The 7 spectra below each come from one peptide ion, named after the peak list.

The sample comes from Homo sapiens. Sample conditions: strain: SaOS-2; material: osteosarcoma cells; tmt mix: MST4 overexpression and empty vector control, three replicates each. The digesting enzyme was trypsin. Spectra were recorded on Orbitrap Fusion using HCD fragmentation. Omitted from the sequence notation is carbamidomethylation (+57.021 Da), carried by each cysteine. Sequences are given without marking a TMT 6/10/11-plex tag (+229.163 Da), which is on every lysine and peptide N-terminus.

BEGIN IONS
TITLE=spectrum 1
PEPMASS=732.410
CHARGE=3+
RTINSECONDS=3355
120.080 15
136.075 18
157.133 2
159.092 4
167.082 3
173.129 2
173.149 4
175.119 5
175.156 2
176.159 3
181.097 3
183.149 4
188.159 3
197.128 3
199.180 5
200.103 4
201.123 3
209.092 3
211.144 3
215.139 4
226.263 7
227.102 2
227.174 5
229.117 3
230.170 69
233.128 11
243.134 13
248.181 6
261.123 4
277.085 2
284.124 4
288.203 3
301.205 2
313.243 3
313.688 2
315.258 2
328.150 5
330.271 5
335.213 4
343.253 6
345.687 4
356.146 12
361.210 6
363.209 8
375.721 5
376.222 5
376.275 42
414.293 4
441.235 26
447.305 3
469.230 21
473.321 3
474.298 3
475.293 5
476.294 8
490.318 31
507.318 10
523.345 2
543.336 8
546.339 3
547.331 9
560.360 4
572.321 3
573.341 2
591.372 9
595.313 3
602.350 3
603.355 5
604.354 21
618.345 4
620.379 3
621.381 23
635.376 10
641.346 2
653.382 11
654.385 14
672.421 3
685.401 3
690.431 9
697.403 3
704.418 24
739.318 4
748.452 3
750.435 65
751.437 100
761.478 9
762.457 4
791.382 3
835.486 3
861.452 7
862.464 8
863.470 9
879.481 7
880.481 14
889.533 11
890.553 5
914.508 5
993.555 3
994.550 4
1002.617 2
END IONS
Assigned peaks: {"y1 +K": 376.28, "y2 +M": 507.32, "y3 +Q": 635.38, "y4 +I": 748.45, "y5 +S": 835.49, "b1 +I": 343.25, "b2 +F": 490.32, "b3 +T": 591.37, "b4 +V": 690.43, "b5 +A": 761.48, "b6 +Q": 889.53, "b7 +L": 1002.62, "y3-NH3": 618.35, "b4-H2O": 672.42, "a1": 315.26, "immonium F": 120.08, "whole tag": 230.17}
Proposed peptides:
* IFTVAQLEDNSIQMK: 99%
PTMs: only the fixed ones
Explained intensity: 27%
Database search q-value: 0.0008

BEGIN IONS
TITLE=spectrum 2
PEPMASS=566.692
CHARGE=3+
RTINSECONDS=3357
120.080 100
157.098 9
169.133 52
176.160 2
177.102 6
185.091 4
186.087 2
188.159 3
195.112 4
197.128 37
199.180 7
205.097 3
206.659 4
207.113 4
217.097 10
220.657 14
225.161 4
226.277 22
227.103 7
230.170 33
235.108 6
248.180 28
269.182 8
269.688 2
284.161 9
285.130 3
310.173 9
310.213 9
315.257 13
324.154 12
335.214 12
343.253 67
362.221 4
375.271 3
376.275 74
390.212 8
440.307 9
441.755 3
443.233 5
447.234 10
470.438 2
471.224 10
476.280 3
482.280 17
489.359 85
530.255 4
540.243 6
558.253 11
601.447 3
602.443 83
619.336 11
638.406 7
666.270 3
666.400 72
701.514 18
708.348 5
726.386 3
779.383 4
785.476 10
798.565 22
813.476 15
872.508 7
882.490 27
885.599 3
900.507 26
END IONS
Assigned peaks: {"y1 +K": 376.28, "y2 +I": 489.36, "y3 +I": 602.44, "y4 +V": 701.51, "y5 +P": 798.57, "y6 +S": 885.60, "b1 +L": 343.25, "b2 +P": 440.31, "b4 +PE": 666.40, "b5 +F": 813.48, "b6 +S": 900.51, "b6-H2O": 882.49, "a1": 315.26, "a4": 638.41, "a5": 785.48, "a6": 872.51, "SP-CO internal": 157.10, "PV-CO internal": 169.13, "SP internal": 185.09, "PP internal": 195.11, "PV internal": 197.13, "FS-CO internal": 207.11, "FS-H2O internal": 217.10, "PE internal": 227.10, "FS internal": 235.11, "SPV internal": 284.16, "PVI internal": 310.21, "PPE internal": 324.15, "PPEF internal": 471.22, "PPEFS internal": 558.25, "immonium F": 120.08, "whole tag": 230.17}
Proposed peptides:
* LPPEFSPVIIK: 99%
PTMs: only the fixed ones
Explained intensity: 79%
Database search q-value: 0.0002

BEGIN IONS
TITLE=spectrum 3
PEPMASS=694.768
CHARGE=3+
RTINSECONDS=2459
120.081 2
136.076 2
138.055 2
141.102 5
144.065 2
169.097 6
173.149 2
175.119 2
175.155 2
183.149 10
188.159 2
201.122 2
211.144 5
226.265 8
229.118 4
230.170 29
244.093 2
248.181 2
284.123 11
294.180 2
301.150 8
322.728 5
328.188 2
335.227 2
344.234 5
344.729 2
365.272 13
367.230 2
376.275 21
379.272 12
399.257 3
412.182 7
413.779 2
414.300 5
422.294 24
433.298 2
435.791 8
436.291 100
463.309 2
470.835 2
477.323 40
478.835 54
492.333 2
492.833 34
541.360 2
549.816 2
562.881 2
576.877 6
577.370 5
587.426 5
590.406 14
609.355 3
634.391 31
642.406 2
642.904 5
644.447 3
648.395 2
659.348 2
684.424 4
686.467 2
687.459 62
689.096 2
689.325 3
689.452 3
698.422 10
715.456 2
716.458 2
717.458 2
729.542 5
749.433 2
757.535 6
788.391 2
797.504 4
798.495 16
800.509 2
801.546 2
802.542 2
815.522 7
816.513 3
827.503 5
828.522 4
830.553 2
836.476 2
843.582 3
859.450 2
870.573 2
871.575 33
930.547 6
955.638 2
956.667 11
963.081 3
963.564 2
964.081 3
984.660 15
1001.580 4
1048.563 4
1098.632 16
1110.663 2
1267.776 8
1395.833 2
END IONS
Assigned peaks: {"y1 +K": 376.28, "y2 +T": 477.32, "y3 +I": 590.41, "y4 +P": 687.46, "y4 2+": 344.23, "y5 +Q": 815.52, "y6 +D": 930.55, "y7 +A": 1001.58, "y8 +P": 1098.63, "y8 2+": 549.82, "b1 +K": 587.43, "b2 +G": 644.45, "b2 2+": 322.73, "b3 +I": 757.54, "b3 2+": 379.27, "b4 +N": 871.58, "b4 2+": 436.29, "b5 +I": 984.66, "b5 2+": 492.83, "b6 2+ +P": 541.36, "b7 2+ +A": 576.88, "b8 +D": 1267.78, "b8 2+": 634.39, "b9 +Q": 1395.83, "b9 2+": 698.42, "y4-H2O 2+": 335.23, "y5-H2O": 797.50, "y5-NH3": 798.50, "y5-H2O 2+": 399.26, "a3": 729.54, "a4": 843.58, "a5": 956.67, "precursor-NH3 3+": 689.10, "PA-CO internal": 141.10, "PA internal": 169.10, "IP-CO internal": 183.15, "IP internal": 211.14, "DQ internal": 244.09, "PAD internal": 284.12, "PADQ internal": 412.18, "whole tag": 230.17}
Proposed peptides:
* KGINIPADQPITK: 99%
PTMs: only the fixed ones
Explained intensity: 70%
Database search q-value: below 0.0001

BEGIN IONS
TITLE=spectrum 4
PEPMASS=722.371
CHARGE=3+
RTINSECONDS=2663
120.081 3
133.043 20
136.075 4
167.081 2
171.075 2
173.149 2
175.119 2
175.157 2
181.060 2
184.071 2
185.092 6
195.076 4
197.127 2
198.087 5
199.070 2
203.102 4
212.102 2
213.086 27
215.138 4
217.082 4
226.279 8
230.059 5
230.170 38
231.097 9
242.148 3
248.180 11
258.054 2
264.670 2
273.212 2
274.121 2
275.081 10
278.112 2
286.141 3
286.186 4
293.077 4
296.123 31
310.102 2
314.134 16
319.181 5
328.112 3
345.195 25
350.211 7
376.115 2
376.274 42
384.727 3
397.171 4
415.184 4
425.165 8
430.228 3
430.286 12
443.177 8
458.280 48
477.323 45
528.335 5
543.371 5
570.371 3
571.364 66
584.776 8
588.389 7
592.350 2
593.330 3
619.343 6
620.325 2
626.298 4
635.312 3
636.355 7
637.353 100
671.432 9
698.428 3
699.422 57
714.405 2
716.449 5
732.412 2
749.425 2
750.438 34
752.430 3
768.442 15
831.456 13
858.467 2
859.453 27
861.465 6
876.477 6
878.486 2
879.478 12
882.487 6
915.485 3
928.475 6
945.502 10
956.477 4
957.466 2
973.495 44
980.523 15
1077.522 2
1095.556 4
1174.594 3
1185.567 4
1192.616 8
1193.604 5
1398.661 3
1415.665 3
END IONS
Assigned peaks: {"y1 +K": 376.27, "y2 +T": 477.32, "y3 +C": 637.35, "y3 2+": 319.18, "y4 +I": 750.44, "y5 +E": 879.48, "y6 +T": 980.52, "y7 +D": 1095.56, "y8 +P": 1192.62, "b1 +D": 345.20, "b2 +I": 458.28, "b3 +L": 571.36, "b4 +Q": 699.42, "b5 +C": 859.45, "b6 +N": 973.50, "b8 +PD": 1185.57, "b10 +TE": 1415.67, "y3-H2O": 619.34, "y3-NH3": 620.33, "y5-H2O": 861.47, "y8-H2O": 1174.59, "b6-NH3": 956.48, "a2": 430.29, "a3": 543.37, "a4": 671.43, "a5": 831.46, "a6": 945.50, "PD-CO internal": 185.09, "DT-H2O internal": 199.07, "TE-CO internal": 203.10, "NP internal": 212.10, "PD internal": 213.09, "DT internal": 217.08, "TE internal": 231.10, "LQ internal": 242.15, "IC internal": 274.12, "CN internal": 275.08, "PDT-H2O internal": 296.12, "PDT internal": 314.13, "PDTE internal": 443.18, "immonium C(cam)": 133.04, "whole tag": 230.17}
Proposed peptides:
* DILQCNPDTEICTK: 99%
PTMs: only the fixed ones
Explained intensity: 77%
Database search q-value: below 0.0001

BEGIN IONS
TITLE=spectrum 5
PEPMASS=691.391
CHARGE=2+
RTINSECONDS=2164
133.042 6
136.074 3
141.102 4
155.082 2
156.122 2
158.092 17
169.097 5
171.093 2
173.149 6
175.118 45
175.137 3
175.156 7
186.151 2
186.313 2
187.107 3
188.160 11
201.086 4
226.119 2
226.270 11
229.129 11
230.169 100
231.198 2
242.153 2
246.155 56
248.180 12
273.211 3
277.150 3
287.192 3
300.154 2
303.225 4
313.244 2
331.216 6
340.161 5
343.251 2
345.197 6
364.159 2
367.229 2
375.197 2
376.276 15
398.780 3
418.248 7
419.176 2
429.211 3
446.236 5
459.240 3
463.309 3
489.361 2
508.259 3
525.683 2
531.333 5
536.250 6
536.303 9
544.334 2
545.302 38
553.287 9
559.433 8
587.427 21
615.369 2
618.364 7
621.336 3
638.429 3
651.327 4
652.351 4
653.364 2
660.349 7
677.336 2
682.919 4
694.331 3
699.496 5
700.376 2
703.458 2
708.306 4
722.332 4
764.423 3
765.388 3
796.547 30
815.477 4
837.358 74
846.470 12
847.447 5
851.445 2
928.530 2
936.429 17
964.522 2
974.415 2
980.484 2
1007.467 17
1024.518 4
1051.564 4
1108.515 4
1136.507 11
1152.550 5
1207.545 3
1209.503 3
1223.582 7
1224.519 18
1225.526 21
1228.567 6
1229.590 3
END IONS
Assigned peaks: {"y1 +K": 376.28, "y2 +C": 536.30, "y3 +D": 651.33, "y4 +L": 764.42, "y5 +S": 851.45, "y6 +L": 964.52, "y7 +S": 1051.56, "b1 +T": 331.22, "b2 +S": 418.25, "b3 +L": 531.33, "b4 +S": 618.36, "b6 +LD": 846.47, "a1": 303.23, "immonium C(cam)": 133.04, "whole tag": 230.17}
Proposed peptides:
* TSLSLDCK: 90%
PTMs: only the fixed ones
Explained intensity: 22%
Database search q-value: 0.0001

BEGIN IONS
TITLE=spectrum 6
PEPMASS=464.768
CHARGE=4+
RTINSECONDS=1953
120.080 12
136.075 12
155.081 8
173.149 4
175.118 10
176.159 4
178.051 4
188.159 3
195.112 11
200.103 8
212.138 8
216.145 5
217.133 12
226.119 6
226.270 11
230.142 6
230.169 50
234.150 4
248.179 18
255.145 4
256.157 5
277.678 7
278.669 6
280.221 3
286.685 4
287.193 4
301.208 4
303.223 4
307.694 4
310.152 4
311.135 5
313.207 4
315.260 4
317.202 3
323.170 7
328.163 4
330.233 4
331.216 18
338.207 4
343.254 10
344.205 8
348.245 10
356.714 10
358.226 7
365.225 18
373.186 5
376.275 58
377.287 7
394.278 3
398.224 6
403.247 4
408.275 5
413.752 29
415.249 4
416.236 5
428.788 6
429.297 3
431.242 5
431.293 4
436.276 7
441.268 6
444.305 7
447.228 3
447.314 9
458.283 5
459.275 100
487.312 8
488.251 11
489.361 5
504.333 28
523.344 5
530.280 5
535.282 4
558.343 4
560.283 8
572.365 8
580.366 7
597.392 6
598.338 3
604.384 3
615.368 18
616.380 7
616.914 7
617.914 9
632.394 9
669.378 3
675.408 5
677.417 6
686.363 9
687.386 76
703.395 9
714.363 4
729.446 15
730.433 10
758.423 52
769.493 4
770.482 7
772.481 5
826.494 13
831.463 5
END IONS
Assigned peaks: {"y1 +K": 376.28, "y2 +Q": 504.33, "y3 +Q": 632.39, "y4 +P": 729.45, "y4 2+": 365.23, "y5 +P": 826.49, "y5 2+": 413.75, "b1 +T": 331.22, "b2 +Q": 459.28, "b4 +PF": 703.40, "y3-NH3": 615.37, "y4-NH3 2+": 356.71, "b2-H2O": 441.27, "b4-NH3": 686.36, "a1": 303.22, "QPP internal": 323.17, "QAQ internal": 328.16, "QPF internal": 373.19, "immonium F": 120.08, "whole tag": 230.17}
Proposed peptides:
* TQPFQAQPPQQK: 99%
PTMs: only the fixed ones
Explained intensity: 41%
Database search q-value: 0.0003

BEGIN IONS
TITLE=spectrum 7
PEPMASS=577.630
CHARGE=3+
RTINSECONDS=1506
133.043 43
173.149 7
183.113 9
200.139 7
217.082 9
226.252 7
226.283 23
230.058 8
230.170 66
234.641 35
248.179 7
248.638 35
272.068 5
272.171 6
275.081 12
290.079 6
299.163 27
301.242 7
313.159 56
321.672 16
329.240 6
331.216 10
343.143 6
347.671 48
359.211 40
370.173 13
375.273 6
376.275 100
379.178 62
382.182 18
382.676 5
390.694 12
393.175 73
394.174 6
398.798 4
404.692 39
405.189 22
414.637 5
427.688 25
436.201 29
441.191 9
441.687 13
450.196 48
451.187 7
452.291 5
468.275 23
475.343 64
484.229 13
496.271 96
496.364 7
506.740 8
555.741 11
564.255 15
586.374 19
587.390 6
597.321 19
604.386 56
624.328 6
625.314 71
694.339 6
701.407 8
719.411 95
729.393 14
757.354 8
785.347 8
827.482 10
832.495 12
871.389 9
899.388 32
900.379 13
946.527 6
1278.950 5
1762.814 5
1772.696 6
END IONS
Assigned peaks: {"y1 +K": 376.28, "y2 +V": 475.34, "y3 +E": 604.39, "y4 +D": 719.41, "y5 +I": 832.50, "y6 +N": 946.53, "b1 +E": 359.21, "b2 +H": 496.27, "b2 2+": 248.64, "b3 +E": 625.31, "b3 2+": 313.16, "b4 +C": 785.35, "b4 2+": 393.18, "b5 +N": 899.39, "b5 2+": 450.20, "b6 2+ +I": 506.74, "b7 2+ +D": 564.26, "y3-H2O": 586.37, "y4-H2O": 701.41, "b5-H2O 2+": 441.19, "b5-NH3 2+": 441.69, "b7-NH3 2+": 555.74, "a1": 331.22, "a2": 468.28, "a3": 597.32, "a4": 757.35, "a5": 871.39, "EC-H2O internal": 272.07, "CN internal": 275.08, "EC internal": 290.08, "immonium C(cam)": 133.04, "whole tag": 230.17}
Proposed peptides:
* EHECNIDEVK: 99%
PTMs: only the fixed ones
Explained intensity: 65%
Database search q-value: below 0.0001